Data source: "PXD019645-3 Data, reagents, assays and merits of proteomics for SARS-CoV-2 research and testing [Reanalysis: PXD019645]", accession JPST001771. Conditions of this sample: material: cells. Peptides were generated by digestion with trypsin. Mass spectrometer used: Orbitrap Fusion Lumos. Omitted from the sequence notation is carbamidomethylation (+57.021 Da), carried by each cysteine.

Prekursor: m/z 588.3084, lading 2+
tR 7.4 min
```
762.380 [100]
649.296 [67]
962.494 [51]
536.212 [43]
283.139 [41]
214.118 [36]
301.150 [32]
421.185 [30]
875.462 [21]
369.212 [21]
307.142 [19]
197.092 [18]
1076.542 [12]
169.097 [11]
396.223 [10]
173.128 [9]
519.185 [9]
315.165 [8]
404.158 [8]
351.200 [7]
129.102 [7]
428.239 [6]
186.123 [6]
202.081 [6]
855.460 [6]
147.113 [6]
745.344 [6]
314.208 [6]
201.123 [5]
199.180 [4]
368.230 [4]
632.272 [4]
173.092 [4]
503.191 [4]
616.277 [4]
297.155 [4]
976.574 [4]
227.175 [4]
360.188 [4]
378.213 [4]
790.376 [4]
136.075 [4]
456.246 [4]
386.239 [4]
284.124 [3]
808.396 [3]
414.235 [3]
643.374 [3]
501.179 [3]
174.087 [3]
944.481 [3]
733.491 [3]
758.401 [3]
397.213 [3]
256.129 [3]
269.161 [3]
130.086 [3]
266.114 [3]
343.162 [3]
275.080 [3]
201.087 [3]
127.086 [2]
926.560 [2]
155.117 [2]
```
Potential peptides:
#1 VNSIIIDNCK, 0.99
Elemental formula: C49H86N14O17S
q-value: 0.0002
Observed mass: 1174.602 Da
Stretches of unproven order: none
Annotation: {"129.102": "y1-H2O", "130.086": "y1-NH3", "147.113": "y1", "173.128": "SI-CO internal", "174.087": "NS-CO internal", "186.123": "a2", "197.092": "b2-NH3", "199.180": "II-CO internal", "201.123": "SI internal", "202.081": "NS internal", "214.118": "b2", "227.175": "II internal", "275.080": "NC internal", "283.139": "b3-H2O", "284.124": "b3-NH3", "297.155": "NSI-H2O internal", "301.150": "b3", "307.142": "y2", "314.208": "SII internal", "315.165": "NSI internal", "343.162": "IDN internal", "386.239": "a4", "396.223": "b4-H2O", "404.158": "y3-NH3", "414.235": "b4", "421.185": "y3", "456.246": "IIDN internal", "503.191": "IDNC internal", "519.185": "y4-NH3", "536.212": "y4", "632.272": "y5-NH3", "649.296": "y5", "762.380": "y6", "875.462": "y7", "944.481": "y8-H2O", "962.494": "y8", "1076.542": "y9"}